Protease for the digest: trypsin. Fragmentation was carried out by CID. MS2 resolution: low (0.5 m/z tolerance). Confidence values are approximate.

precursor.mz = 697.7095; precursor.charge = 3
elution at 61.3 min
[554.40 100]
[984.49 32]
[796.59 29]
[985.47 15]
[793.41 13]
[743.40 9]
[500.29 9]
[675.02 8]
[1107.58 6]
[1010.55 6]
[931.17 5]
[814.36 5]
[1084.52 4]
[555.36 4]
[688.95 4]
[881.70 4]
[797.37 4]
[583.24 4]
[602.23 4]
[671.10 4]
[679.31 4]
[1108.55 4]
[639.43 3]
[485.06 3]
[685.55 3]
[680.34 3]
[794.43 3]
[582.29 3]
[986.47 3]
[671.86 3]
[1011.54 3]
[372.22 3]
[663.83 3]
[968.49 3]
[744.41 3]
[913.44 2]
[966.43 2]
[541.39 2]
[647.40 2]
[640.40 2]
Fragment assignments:
743.40  y7
372.22  y7++
814.36  y8 +A
1010.55  y10 +PV
1107.58  y11 +P
554.40  y11++
796.59  y17++
881.70  y19++ +GL
931.17  y20++ +V
500.29  b5
984.49  b11
541.39  b12++ +P
639.43  b14++ +PV
675.02  b15++ +A
744.41  y7 isotope
985.47  b11 isotope
1011.54  y10 isotope
1108.55  y11 isotope
Top hit: VMVGLPTTGGAPPVAPVEEAAK
Probability: 90%
Theoretical neutral mass: 2090.1082 Da | Precursor mass error: -0.7 ppm | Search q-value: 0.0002